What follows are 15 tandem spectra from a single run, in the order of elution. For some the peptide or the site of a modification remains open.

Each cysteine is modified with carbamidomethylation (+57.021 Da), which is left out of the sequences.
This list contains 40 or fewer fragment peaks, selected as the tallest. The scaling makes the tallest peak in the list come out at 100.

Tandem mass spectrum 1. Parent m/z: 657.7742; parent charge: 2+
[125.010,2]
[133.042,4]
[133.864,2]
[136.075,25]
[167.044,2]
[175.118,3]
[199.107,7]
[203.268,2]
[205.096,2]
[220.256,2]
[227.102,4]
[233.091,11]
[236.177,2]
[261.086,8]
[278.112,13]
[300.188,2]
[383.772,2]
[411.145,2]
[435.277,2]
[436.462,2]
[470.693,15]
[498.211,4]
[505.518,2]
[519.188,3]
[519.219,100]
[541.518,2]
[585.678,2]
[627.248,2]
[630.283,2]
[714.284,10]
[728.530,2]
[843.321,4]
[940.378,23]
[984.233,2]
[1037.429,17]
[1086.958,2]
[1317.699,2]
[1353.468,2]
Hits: {"YNPPESECYR": 0.99}
Error: -0.6 ppm | Share of listed intensity explained: 81% | Bond coverage: 7 of 9 | Residues the ladder does not order: Y1-N2, C8-Y9
Peaks accounted for: 133.04 (immonium C(cam)), 136.08 (immonium Y), 175.12 (y1), 199.11 (internal PE-CO), 227.10 (internal PE), 261.09 (b2-NH3), 278.11 (b2), 470.69 (y7(2+)), 498.21 (y3), 519.22 (y8(2+)), 627.25 (y4), 714.28 (y5), 843.32 (y6), 940.38 (y7), 1037.43 (y8)

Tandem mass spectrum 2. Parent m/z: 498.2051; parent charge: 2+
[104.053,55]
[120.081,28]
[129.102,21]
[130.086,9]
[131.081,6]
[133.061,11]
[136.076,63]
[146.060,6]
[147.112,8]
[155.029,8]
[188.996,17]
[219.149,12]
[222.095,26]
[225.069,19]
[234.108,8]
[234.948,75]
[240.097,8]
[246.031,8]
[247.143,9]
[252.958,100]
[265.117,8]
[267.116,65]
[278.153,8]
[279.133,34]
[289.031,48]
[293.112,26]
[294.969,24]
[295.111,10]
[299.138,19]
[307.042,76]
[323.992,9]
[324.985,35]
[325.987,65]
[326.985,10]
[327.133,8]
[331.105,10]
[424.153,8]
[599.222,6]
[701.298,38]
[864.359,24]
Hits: {"MYYEMMK": 0.60, "something else": 0.40}
Peaks accounted for: 104.05 (immonium M), 129.10 (y1-H2O), 130.09 (y1-NH3), 136.08 (immonium Y), 147.11 (y1), 267.12 (a2), 278.15 (y2), 295.11 (b2), 424.15 (internal YEM), 701.30 (y5), 864.36 (y6)

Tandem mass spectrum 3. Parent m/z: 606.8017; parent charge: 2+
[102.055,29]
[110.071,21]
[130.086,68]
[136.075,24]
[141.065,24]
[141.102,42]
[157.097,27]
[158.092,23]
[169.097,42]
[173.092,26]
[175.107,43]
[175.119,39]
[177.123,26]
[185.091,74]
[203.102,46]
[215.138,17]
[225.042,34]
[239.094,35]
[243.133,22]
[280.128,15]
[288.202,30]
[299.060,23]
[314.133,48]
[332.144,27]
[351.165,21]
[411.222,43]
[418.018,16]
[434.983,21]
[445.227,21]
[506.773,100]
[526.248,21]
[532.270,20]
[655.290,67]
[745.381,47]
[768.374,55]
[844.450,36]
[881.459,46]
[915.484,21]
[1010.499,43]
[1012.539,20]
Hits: {"TTELIEDYAR picked at isotope +2": 0.50, "something else": 0.50}
Peaks accounted for: 102.06 (immonium E), 136.08 (immonium Y), 158.09 (y1-NH3), 175.11 (a2), 175.12 (y1), 185.09 (b2-H2O), 203.10 (b2), 314.13 (b3-H2O), 332.14 (b3), 445.23 (b4)

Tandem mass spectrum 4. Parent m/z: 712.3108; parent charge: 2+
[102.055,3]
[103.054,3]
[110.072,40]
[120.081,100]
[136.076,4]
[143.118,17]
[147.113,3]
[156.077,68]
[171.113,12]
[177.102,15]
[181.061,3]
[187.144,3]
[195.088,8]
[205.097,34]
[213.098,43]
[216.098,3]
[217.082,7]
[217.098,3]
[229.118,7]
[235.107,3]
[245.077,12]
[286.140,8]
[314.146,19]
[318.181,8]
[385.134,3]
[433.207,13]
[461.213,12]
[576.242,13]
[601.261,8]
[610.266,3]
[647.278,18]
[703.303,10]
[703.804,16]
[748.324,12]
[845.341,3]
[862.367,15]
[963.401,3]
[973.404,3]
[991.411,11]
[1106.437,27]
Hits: {"FGLDENTADFTGH": 0.99}
Error: +1.3 ppm | Share of listed intensity explained: 96% | Bond coverage: 11 of 12 | Residues the ladder does not order: F1-G2
Peaks accounted for: 102.06 (immonium E), 110.07 (immonium H), 120.08 (immonium F), 143.12 (internal GL-CO), 156.08 (y1), 171.11 (internal GL), 177.10 (a2), 195.09 (y2-H2O), 205.10 (b2), 213.10 (y2), 216.10 (internal NT), 217.08 (internal DE-CO), 229.12 (internal LD), 245.08 (internal DE), 286.14 (internal GLD), 314.15 (y3), 318.18 (b3), 433.21 (b4), 461.21 (y4), 576.24 (y5), 601.26 (y11-H2O(2+)), 610.27 (y11(2+)), 647.28 (y6), 703.30 (parent-H2O(2+)), 703.80 (parent-H2O(2+) iso1), 748.32 (y7), 845.34 (y8-NH3), 862.37 (y8), 963.40 (b9), 973.40 (y9-H2O), 991.41 (y9), 1106.44 (y10)

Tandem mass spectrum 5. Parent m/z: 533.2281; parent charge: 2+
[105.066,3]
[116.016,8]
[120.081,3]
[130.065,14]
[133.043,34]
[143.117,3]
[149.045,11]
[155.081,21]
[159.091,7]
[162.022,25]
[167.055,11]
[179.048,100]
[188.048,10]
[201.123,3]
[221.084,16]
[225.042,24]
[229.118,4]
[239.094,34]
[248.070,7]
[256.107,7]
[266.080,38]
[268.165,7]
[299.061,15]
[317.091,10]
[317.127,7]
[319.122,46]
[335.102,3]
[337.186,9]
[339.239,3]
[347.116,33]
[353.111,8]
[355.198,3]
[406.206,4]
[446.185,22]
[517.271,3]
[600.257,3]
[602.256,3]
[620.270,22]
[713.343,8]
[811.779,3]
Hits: {"CWVPGLSSC": 0.99}
Error: -0.3 ppm | Share of listed intensity explained: 62% | Bond coverage: 6 of 8 | Residues the ladder does not order: C1-W2, P4-G5
Peaks accounted for: 133.04 (a1), 155.08 (internal PG), 159.09 (immonium W), 179.05 (y1), 201.12 (internal LS), 248.07 (y2-H2O), 266.08 (y2), 268.17 (internal PGL), 319.12 (a2), 335.10 (y3-H2O), 347.12 (b2), 353.11 (y3), 355.20 (internal PGLS), 446.19 (b3), 600.26 (b5), 602.26 (y6-H2O), 620.27 (y6), 713.34 (b6)

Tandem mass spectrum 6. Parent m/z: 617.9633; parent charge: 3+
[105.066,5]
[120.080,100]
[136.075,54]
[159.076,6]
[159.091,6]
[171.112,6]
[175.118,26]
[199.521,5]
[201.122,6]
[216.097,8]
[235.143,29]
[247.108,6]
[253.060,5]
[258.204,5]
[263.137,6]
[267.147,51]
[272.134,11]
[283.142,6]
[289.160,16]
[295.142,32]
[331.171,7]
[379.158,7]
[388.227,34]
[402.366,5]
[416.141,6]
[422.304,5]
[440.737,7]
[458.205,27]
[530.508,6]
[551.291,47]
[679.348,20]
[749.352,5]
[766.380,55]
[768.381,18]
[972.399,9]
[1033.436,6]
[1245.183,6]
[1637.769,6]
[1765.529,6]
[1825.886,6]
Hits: {"FFYVADNDLSQYVNR picked at isotope +1": 0.99}
Share of listed intensity explained: 82% | Bond coverage: 9 of 14 | Residues the ladder does not order: V4-D8
Peaks accounted for: 120.08 (immonium F), 136.08 (immonium Y), 171.11 (internal VA), 175.12 (y1), 201.12 (internal LS), 216.10 (internal SQ), 235.14 (internal YV-CO), 263.14 (internal YV), 267.15 (a2), 272.13 (y2-NH3), 289.16 (y2), 295.14 (b2), 379.16 (internal SQY), 388.23 (y3), 416.14 (internal ADND), 458.21 (b3), 551.29 (y4), 679.35 (y5), 749.35 (y6-NH3), 766.38 (y6), 972.40 (b8)

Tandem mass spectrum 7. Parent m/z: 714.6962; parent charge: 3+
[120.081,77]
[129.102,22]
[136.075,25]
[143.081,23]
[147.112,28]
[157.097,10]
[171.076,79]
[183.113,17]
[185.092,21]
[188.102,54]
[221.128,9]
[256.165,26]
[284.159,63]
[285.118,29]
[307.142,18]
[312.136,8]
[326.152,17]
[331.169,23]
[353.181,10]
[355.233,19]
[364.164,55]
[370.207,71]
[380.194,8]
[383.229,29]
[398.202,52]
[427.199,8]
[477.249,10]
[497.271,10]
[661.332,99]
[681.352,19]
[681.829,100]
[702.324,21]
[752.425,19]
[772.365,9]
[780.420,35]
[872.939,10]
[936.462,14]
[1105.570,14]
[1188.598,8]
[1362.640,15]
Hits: {"GGP(+15.99)GLP(+15.99)GIVPPMTFQP(+15.99)AIGCK": 0.70, "something else": 0.30}
Peaks accounted for: 120.08 (immonium F), 129.10 (y1-H2O), 143.08 (internal GP(+15.99)-CO), 147.11 (y1), 157.10 (internal P(+15.99)A-CO), 171.08 (internal GP(+15.99)), 185.09 (internal P(+15.99)A), 284.16 (internal P(+15.99)GL), 285.12 (b4), 307.14 (y2), 326.15 (internal PPM), 331.17 (y6(2+)), 364.16 (y3), 370.21 (a5), 380.19 (b5-H2O), 383.23 (internal P(+15.99)GIV), 398.20 (b5), 427.20 (internal PPMT), 477.25 (y4), 661.33 (y6), 681.35 (b8), 681.83 (y12(2+)), 702.32 (internal PPMTFQ), 752.43 (a9), 772.37 (y7-NH3), 780.42 (b9), 872.94 (y16(2+)), 936.46 (y8), 1105.57 (b12), 1188.60 (b13-H2O), 1362.64 (y12)

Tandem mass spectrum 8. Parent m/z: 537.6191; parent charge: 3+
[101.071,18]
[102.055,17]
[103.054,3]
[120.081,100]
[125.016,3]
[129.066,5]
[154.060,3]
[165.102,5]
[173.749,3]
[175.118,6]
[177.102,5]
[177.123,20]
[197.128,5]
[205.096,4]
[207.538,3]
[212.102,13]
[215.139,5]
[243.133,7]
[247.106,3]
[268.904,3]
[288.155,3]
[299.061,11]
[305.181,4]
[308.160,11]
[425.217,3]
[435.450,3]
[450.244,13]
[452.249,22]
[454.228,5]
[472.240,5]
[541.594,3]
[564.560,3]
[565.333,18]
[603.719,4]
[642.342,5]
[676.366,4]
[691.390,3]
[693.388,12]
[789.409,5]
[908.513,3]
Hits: {"QTLEIGFEQIFQR picked at isotope +2": 0.99}
Share of listed intensity explained: 58% | Bond coverage: 6 of 12 | Residues the ladder does not order: Q1-E4, I5-G6, Q9-I10, F11-Q12
Peaks accounted for: 101.07 (a1), 102.06 (immonium E), 120.08 (immonium F), 175.12 (y1), 177.10 (internal GF-CO), 197.13 (internal TL-H2O), 205.10 (internal GF), 212.10 (b2-H2O), 215.14 (internal TL), 243.13 (internal LE), 450.24 (y3), 454.23 (b4-H2O), 472.24 (b4), 642.34 (b6), 691.39 (y5), 789.41 (b7)

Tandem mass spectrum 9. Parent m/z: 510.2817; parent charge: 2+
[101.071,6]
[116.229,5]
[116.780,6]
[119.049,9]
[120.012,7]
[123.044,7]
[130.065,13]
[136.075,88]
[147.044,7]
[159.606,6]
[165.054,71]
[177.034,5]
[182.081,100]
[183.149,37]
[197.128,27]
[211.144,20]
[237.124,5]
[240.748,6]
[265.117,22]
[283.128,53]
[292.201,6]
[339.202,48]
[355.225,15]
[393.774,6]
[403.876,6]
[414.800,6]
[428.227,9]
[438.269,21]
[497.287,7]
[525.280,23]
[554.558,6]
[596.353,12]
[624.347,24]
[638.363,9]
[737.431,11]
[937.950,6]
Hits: {"VPLQWITY": 0.99}
Error: +0.1 ppm | Share of listed intensity explained: 72% | Bond coverage: 5 of 7 | Residues the ladder does not order: V1-P2, L3-Q4
Peaks accounted for: 101.07 (immonium Q), 136.08 (immonium Y), 182.08 (y1), 183.15 (internal PL-CO), 197.13 (b2), 211.14 (internal PL), 265.12 (y2-H2O), 283.13 (y2), 292.20 (b3-H2O), 339.20 (internal PLQ), 428.23 (internal LQW), 438.27 (b4), 525.28 (internal PLQW), 596.35 (a5), 624.35 (b5), 638.36 (internal PLQWI), 737.43 (b6)

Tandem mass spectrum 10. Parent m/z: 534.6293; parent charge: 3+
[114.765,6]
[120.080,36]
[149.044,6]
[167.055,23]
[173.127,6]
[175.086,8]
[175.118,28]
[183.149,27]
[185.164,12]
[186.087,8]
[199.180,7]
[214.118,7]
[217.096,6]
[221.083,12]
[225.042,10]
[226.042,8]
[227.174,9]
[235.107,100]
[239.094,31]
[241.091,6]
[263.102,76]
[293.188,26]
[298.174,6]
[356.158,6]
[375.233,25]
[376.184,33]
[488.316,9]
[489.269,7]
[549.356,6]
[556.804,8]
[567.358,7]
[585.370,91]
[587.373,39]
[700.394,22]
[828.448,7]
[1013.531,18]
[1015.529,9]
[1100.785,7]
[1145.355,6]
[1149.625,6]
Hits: {"DFILVGGAQDPLSLR picked at isotope +1": 0.99}
Share of listed intensity explained: 69% | Bond coverage: 10 of 14 | Residues the ladder does not order: D1-F2, G6-A8, S13-L14
Peaks accounted for: 120.08 (immonium F), 175.12 (y1), 186.09 (internal GGA), 199.18 (internal IL-CO), 214.12 (internal VGG), 227.17 (internal IL), 235.11 (a2), 263.10 (b2), 293.19 (y5(2+)), 298.17 (internal PLS), 375.23 (y3), 376.18 (b3), 488.32 (y4), 489.27 (b4), 556.80 (y11(2+)), 567.36 (y5-H2O), 585.37 (y5), 700.39 (y6), 828.45 (y7), 1013.53 (y10)

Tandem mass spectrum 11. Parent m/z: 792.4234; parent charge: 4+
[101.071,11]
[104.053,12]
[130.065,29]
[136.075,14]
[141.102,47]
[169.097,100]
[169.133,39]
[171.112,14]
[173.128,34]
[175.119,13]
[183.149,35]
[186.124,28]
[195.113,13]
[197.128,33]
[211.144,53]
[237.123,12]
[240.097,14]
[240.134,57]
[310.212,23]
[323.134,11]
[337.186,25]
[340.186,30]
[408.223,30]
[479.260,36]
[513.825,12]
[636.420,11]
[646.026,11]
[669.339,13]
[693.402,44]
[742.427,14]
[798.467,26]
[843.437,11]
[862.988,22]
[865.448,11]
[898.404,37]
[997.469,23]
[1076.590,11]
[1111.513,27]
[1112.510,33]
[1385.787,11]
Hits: {"IPVIGRPPPVMIDPLEQTVNVNDMVTYR picked at isotope +3": 0.90}
Share of listed intensity explained: 44% | Bond coverage: 12 of 27 | Residues the ladder does not order: I1-P2, I4-R6, P7-V10, M11-D13, P14-L15, Q17-V19, N22-D23, M24-Y27
Peaks accounted for: 101.07 (immonium Q), 104.05 (immonium M), 136.08 (immonium Y), 175.12 (y1), 183.15 (a2), 211.14 (b2), 310.21 (b3), 340.19 (internal PLE), 513.83 (b10(2+)), 636.42 (b6), 669.34 (y5), 693.40 (b13(2+)), 798.47 (b15(2+)), 862.99 (b16(2+)), 898.40 (y7), 997.47 (y8), 1111.51 (y9), 1112.51 (y9 iso1), 1385.79 (b13)

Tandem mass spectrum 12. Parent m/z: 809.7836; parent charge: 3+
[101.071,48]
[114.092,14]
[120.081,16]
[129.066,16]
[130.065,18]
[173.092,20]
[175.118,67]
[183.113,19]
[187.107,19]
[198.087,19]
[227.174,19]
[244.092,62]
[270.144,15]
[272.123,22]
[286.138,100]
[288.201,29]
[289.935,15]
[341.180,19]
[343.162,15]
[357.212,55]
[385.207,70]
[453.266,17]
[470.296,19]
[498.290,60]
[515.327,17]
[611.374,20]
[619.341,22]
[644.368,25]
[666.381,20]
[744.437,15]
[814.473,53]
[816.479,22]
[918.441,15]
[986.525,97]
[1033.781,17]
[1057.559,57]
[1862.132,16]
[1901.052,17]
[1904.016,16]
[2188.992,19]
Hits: {"IGDVILSVTAQSAIAGDAVEQVLR picked at isotope +2": 0.90}
Share of listed intensity explained: 73% | Bond coverage: 11 of 23 | Residues the ladder does not order: I1-D3, S7-I14, G16-D17, A18-V19, Q21-V22
Peaks accounted for: 101.07 (immonium Q), 129.07 (internal AG), 173.09 (internal TA), 175.12 (y1), 187.11 (internal SV), 227.17 (internal IL), 244.09 (internal AGD), 272.12 (internal GDV), 286.14 (b3), 288.20 (y2), 343.16 (internal GDAV), 357.21 (a4), 385.21 (b4), 470.30 (a5), 498.29 (b5), 515.33 (y4), 611.37 (b6), 644.37 (y5), 814.47 (y7), 986.53 (y9), 1057.56 (y10)

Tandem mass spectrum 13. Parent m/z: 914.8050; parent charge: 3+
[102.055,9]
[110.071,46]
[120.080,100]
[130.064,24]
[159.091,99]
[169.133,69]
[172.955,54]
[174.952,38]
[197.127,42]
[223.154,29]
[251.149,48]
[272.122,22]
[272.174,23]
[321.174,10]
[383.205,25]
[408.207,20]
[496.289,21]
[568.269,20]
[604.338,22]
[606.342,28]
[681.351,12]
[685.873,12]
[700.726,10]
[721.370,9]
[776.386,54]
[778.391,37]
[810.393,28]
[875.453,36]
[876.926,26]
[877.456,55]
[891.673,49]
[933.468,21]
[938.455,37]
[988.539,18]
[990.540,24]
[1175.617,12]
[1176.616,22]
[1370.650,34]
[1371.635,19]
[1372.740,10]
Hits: {"HLSTELEQLDGFPVWLVGDVVSGSR picked at isotope +2": 0.90}
Share of listed intensity explained: 65% | Bond coverage: 10 of 24 | Residues the ladder does not order: H1-L2, S3-E5, L9-F12, P13-W15, G18-D19, V20-R25
Peaks accounted for: 102.06 (immonium E), 110.07 (immonium H), 120.08 (immonium F), 159.09 (immonium W), 169.13 (internal PV-CO), 197.13 (internal PV), 223.15 (a2), 251.15 (b2), 272.12 (internal VGD), 383.21 (internal PVW), 496.29 (internal PVWL), 568.27 (b5), 604.34 (y6), 681.35 (b6), 685.87 (y13(2+)), 776.39 (y8), 810.39 (b7), 875.45 (y9), 876.93 (b15(2+)), 933.47 (b16(2+)), 938.46 (b8), 988.54 (y10), 1370.65 (b12)

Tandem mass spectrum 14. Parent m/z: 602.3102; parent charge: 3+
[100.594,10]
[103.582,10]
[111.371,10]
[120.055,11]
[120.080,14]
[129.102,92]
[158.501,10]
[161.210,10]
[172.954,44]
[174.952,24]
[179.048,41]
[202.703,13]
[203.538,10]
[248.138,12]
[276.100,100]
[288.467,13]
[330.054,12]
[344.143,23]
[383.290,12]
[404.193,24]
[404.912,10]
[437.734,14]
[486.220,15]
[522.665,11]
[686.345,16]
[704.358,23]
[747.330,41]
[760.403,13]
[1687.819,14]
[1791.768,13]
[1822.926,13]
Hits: {"QFVTDIVAALDDLKPC": 0.90}
Error: +0.6 ppm | Share of listed intensity explained: 43% | Bond coverage: 5 of 15 | Residues the ladder does not order: Q1-I6, V7-L10, D11-L13
Peaks accounted for: 120.08 (immonium F), 179.05 (y1), 248.14 (a2), 276.10 (y2), 344.14 (internal LDD), 404.19 (y3), 686.35 (b6-H2O), 704.36 (b6), 747.33 (y6)

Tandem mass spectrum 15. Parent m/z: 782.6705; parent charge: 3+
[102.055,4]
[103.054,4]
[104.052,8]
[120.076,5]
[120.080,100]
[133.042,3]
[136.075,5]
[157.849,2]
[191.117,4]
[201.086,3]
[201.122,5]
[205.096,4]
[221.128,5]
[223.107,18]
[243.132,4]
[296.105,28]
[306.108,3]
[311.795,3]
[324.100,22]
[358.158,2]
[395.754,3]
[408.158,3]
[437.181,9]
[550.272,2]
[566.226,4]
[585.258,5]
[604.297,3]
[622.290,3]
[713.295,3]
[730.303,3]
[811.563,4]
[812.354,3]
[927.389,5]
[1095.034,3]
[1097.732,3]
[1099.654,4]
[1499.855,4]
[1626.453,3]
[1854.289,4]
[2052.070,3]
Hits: {"CYIEFVDIEASSMAFN(+0.98)GSTFG": 0.90}
Error: +1.2 ppm | Share of listed intensity explained: 76% | Bond coverage: 8 of 20 | Residues the ladder does not order: C1-Y2, I8-A14, F15-T19, F20-G21
Peaks accounted for: 102.06 (immonium E), 104.05 (immonium M), 120.08 (immonium F), 133.04 (a1), 136.08 (immonium Y), 201.09 (internal EA), 205.10 (y2-H2O), 223.11 (y2), 243.13 (internal IE), 296.11 (a2), 306.11 (internal SSM), 324.10 (b2), 358.16 (internal DIE), 437.18 (b3), 566.23 (b4), 713.30 (b5), 730.30 (y7), 812.35 (b6), 927.39 (b7)

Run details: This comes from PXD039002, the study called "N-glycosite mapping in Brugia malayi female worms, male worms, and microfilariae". Biological source: Brugia malayi. Recorded for this sample: material: whole worms; time: adult female; treatment: PNGase F deglycosylation in 18O water; extract: total tryptic peptides (no enrichment). Proteins were subjected to digestion with trypsin. The mass spectrometer used was Q Exactive, with HCD as the fragmentation method.